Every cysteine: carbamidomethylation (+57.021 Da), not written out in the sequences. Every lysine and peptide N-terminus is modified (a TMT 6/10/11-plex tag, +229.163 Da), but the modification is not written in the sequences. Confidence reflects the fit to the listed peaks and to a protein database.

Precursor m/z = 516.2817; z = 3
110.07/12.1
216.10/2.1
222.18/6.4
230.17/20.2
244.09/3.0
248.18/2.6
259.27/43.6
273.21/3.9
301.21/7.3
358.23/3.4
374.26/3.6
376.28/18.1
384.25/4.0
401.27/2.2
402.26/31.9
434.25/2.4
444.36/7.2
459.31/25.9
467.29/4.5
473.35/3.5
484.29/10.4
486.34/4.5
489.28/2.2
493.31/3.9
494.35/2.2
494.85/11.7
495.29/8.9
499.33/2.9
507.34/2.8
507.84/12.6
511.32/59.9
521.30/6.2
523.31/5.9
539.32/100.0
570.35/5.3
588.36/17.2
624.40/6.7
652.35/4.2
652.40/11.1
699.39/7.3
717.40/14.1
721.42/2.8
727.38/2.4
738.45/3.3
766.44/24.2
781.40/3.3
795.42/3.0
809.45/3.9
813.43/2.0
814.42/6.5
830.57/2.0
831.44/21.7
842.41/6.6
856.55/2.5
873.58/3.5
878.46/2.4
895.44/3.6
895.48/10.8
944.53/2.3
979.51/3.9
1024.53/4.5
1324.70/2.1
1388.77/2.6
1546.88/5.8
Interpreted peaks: {"b3+": 539.32, "a3+": 511.32, "b2+": 402.26, "y2-CH4SO+": 459.31, "b5+": 766.44, "y5-CH4SO+": 831.44, "intact tag": 230.17, "y1+": 376.28, "y3-CH4SO+": 588.36, "y4-CH4SO+": 717.40, "Imm-H": 110.07, "b4+": 652.40, "b6+": 895.48, "b1+": 301.21, "a4+": 624.40, "b3-H2O+": 521.30, "y2+": 523.31, "b7+": 1024.53, "y3+": 652.35, "b2-H2O+": 384.25, "a1+": 273.21, "y5+": 895.44, "a2+": 374.26, "y4+": 781.40, "a5+": 738.45, "internal NE": 244.09, "b6-NH3+": 878.46, "y6-CH4SO+": 944.53, "internal NE-CO": 216.10}
First choice: ATHINEEM(ox)K - 0.99
Protein: Bifunctional malic/malolactic enzyme (ytsJ, O34962)
Stretches of unproven order: none

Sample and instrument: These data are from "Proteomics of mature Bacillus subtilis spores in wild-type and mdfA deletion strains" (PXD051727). The biological source of the sample is Bacillus subtilis PY79. Conditions of this sample: strain: PY79; material: mature spores; extract: high pH reversed-phase peptide fraction; fraction: 3. Proteins were proteolysed with trypsin. Data acquired on Orbitrap Fusion.